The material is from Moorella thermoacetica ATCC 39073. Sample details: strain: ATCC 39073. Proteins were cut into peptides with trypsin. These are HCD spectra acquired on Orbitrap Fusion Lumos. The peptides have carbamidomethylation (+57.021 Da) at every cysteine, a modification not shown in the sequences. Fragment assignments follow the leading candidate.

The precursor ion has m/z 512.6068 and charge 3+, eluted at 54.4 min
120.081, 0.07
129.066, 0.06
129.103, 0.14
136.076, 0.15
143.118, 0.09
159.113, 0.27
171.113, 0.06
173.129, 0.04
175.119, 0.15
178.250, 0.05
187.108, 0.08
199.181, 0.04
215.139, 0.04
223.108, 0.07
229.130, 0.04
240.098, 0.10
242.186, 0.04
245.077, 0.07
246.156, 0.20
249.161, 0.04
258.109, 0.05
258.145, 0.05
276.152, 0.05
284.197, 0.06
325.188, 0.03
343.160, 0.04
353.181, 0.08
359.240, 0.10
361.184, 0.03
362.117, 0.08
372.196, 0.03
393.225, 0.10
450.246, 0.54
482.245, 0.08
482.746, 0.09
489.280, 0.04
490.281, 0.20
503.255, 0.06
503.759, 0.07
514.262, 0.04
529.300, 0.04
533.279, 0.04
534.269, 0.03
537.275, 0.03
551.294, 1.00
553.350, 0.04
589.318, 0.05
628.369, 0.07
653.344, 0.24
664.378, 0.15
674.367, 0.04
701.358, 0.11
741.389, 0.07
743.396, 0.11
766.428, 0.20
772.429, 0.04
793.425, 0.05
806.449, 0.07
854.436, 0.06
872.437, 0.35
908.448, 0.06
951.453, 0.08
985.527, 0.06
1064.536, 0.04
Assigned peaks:
- y1 +R, 175.119
- y2 +A, 246.156
- y3 +F, 393.225
- y4 +G, 450.246
- y5 +T, 551.294
- y5 2+, 276.152
- y6 +I, 664.378
- y7 +E, 793.425
- y8 +D, 908.448
- b2 +LK, 242.186
- b5 +GET, 529.300
- b6 +V, 628.369
- b7 +D, 743.396
- b7 2+, 372.196
- b8 +E, 872.437
- b9 +I, 985.527
- y2-NH3, 229.130
- y5-H2O, 533.279
- y5-NH3, 534.269
- b8-H2O, 854.436
- IT internal, 215.139
- DE internal, 245.077
- Imm-F, 120.081
Rank 1: LKGETVDEITGFAR (secure)
Modifications: none; Elemental formula: C67H110N18O23; Precursor mass error: -0.4 ppm; Explained intensity: 50%; Protein: Anthranilate phosphoribosyltransferase (trpD, A0A1D7XAZ0); Organism: Neomoorella thermoacetica; Residues the ladder does not order: L1-K2, G3-T5
Probably co-isolated: EQLYMAIR (2+), giving b2 258.109, y3 359.240, y4 490.281, y5 653.344, y6 766.428